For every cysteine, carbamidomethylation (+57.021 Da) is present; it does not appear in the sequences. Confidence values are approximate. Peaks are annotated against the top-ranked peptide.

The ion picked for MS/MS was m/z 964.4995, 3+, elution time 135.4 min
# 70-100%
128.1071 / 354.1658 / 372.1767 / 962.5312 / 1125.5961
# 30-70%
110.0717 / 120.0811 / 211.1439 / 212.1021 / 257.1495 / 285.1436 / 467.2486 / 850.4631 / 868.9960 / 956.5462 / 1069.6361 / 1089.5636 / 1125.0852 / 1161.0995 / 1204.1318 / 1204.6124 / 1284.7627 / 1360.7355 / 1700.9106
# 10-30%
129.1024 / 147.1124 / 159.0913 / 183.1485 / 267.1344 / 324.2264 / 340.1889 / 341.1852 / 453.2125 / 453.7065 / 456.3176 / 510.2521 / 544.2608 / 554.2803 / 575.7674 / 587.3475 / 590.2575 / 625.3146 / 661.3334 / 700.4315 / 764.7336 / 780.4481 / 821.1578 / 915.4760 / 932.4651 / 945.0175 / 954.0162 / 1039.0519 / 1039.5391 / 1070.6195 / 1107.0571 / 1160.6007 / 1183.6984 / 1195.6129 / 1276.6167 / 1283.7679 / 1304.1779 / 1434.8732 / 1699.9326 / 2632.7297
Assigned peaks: y1 +K at 147.1124, y12 at 1360.7355, y15 +PLE at 1699.9326, y15^2 at 850.4631, y18^2 +TFE at 1039.0519, y19^2 +T at 1089.5636, y20^2 +A at 1125.0852, y21^2 +A at 1160.6007, y22^2 +S at 1204.1318, y24^2 +SL at 1304.1779, b2 +[+42.0106]-LE at 285.1436, b3 +S at 372.1767, y1-H2O at 129.1024, y9-NH3^2 at 510.2521, y22-NH3^2 at 1195.6129, b2-H2O at 267.1344, b3-H2O at 354.1658, b4-H2O at 467.2486, b5-H2O at 554.2803, b6-H2O at 625.3146, a1 at 128.1071, a2 at 257.1495, internal PL-CO at 183.1485, internal PL at 211.1439, immonium F at 120.0811, y20^2+i at 1125.5961
Match: [+42.0106]-LESLSAATTFEPLEPVKDTDIQGFLK
Certainty: 35%

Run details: Species of origin: Mus musculus. Sample details: strain: E14 embryonic stem cells; material: nuclear extract; genotype: endogenous N-terminal FLAG-HA-tagged Kat6b; treatment: FLAG affinity purification, bait KAT6B; extract: anti-FLAG pull-down eluate, in-gel trypsin digest. Proteins were proteolysed with trypsin. Acquired on Orbitrap Fusion Lumos with HCD.